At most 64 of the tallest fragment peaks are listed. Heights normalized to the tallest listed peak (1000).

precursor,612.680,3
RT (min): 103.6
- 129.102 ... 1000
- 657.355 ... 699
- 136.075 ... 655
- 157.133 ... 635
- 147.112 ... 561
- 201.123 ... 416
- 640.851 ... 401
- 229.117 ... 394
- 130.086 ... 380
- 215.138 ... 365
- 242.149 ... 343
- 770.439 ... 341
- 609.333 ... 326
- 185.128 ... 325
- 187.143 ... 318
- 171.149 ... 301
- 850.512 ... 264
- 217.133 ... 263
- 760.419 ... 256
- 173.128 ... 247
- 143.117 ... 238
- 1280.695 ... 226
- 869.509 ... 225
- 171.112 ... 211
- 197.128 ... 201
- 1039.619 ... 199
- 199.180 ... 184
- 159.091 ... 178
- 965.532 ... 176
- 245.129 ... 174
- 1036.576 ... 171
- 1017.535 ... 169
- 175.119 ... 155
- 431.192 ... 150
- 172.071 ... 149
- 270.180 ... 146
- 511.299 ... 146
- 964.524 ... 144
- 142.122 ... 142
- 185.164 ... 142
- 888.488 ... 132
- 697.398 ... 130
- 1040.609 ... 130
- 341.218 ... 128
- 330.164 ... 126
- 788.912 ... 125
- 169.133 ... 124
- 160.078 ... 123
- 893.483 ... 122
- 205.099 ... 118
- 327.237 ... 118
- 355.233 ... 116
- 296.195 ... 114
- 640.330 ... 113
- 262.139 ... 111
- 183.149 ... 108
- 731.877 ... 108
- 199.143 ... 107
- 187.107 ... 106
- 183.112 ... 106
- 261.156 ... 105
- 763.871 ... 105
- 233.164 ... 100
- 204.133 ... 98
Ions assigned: 147.112 (y1); 262.139 (y2); 609.333 (y5); 850.512 (y7); 965.532 (y8); 1036.576 (y9); 1280.695 (y11); 640.851 (y11^2+); 697.398 (y12^2+); 215.138 (b2); 129.102 (y1-H2O); 130.086 (y1-NH3); 197.128 (b2-H2O); 296.195 (b3-H2O); 187.143 (a2); 330.164 (int TVE); 431.192 (int PFAD)
Candidates, best first: {"LTVEIPFADLKPHLDK": 0.99}
Modified residues: none; Monoisotopic mass: 1835.0193 Da; Intensity explained: 34%; Bonds covered: 9 of 15; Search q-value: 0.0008; Order taken from the database: L1-T2, V3-E4, P6-F7, L10-K11, P12-L14

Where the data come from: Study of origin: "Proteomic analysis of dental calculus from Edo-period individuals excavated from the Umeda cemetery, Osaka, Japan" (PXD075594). The sample: organism: Homo sapiens; material: dental calculus (archaeological). Digestion of the proteins employed trypsin. Fragment spectra were generated by HCD and measured on Q Exactive Plus.